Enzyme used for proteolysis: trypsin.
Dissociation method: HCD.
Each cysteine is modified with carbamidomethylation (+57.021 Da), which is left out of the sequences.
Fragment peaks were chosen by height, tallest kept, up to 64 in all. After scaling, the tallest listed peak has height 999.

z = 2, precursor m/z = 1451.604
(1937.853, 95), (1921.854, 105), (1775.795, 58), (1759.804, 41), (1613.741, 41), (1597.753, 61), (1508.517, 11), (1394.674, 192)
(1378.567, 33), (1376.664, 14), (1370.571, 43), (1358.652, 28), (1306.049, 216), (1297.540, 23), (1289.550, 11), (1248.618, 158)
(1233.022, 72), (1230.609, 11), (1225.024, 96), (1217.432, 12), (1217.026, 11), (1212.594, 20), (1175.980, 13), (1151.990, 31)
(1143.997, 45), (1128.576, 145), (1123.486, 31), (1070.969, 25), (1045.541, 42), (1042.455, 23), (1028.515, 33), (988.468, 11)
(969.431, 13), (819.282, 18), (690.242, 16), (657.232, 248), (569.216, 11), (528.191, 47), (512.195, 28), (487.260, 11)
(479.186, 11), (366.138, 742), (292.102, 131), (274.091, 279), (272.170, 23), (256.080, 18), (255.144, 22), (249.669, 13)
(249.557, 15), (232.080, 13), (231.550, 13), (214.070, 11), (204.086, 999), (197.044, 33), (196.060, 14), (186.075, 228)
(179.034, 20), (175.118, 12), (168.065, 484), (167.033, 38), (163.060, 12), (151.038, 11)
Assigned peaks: y_1 +R at 175.12; y_2 +P at 272.17; y_5 +GSA at 487.26; y_2-NH3 at 255.14; oxonium HexNAc-2H2O at 168.07; oxonium HexNAc-H2O at 186.08; oxonium HexNAc at 204.09; oxonium NeuAc-H2O at 274.09; oxonium NeuAc at 292.10; oxonium HexHexNAc at 366.14; oxonium HexHexNAcFuc at 512.20; oxonium Hex2HexNAc at 528.19; oxonium HexHexNAcNeuAc at 657.23; Y5^2 at 969.43; Y0 at 1045.54; Y1 at 1248.62; Y1+Fuc at 1394.67; Y2+Fuc at 1597.75; Y3 at 1613.74; Y4 at 1775.80; Y5 at 1937.85
Match: FLPSN[+1856.6556]GSAPR (confidence 90%)
PTMs: an N-glycan of composition HexNAc3Hex5Fuc1NeuAc1 on N5; Intensity explained: 74%; Precursor neutral mass: 2901.193 Da; Order not fixed by the main ion series: F1-N5, G6-A8